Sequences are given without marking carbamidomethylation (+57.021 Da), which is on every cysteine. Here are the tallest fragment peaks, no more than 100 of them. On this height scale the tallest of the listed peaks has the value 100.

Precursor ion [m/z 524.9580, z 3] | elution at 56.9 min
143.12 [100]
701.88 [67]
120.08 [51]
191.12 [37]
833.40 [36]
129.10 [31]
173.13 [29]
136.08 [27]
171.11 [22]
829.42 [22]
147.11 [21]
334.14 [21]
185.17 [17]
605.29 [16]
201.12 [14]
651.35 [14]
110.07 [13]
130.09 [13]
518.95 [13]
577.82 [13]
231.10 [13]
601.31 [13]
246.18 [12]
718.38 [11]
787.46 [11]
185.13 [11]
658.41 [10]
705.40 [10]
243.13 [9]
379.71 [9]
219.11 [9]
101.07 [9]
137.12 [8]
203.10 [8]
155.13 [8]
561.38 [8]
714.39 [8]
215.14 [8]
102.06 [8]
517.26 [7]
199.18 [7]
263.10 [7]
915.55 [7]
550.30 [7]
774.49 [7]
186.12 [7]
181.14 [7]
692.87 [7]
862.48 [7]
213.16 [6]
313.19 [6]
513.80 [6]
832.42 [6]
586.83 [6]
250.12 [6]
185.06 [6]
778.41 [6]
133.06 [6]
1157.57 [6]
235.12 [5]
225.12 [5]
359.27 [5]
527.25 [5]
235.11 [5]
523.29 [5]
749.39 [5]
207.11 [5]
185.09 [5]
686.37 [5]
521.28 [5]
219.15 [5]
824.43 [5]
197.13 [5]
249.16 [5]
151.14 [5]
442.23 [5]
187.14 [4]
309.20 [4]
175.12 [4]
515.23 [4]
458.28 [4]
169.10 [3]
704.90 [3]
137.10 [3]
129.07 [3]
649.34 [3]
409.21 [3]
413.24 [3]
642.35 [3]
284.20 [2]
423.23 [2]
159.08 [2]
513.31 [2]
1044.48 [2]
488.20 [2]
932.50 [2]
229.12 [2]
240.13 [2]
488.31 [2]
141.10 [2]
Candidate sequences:
#1 GITEQ[Deamidated]QKEGLEIVK 60%
#2 GITEQQ[Deamidated]KEGLEIVK 40%
These differ only in where the modification sits.
From protein: X-ray repair cross-complementing protein 5 (XRCC5, P13010)
Precursor neutral mass: 1571.852 Da
Peaks accounted for (top candidate):
a2: 143.12
y12²⁺: 701.88
y1-H2O: 129.10
b2: 171.11
y1: 147.11
y11²⁺: 651.35
y1-NH3: 130.09
prec-H2O³⁺: 518.95
y10-H2O²⁺: 577.82
y2: 246.18
y7: 787.46
y6: 658.41
Imm-Q: 101.07
Imm-E: 102.06
y8: 915.55
y12-H2O²⁺: 692.87
y9-NH3²⁺: 513.80
y10²⁺: 586.83
y3: 359.27
y8²⁺: 458.28
int(GLEI): 413.24
y11-H2O²⁺: 642.35
y9-H2O²⁺: 513.31
int(TEQ[Deamidated]Q): 488.20
y4: 488.31

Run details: The sample material stems from Homo sapiens. Recorded for this sample: strain: SH-SY5Y; material: cells; genotype: tetracycline-inducible TrkA expression, induced; treatment: NGF, unstimulated control (SILAC mix); method: Q Exactive, triple SILAC labelling; extract: TrkA interactome pull-down; silac time points: 0, 5, 10 min. The proteins underwent trypsin digestion. Fragmented by HCD.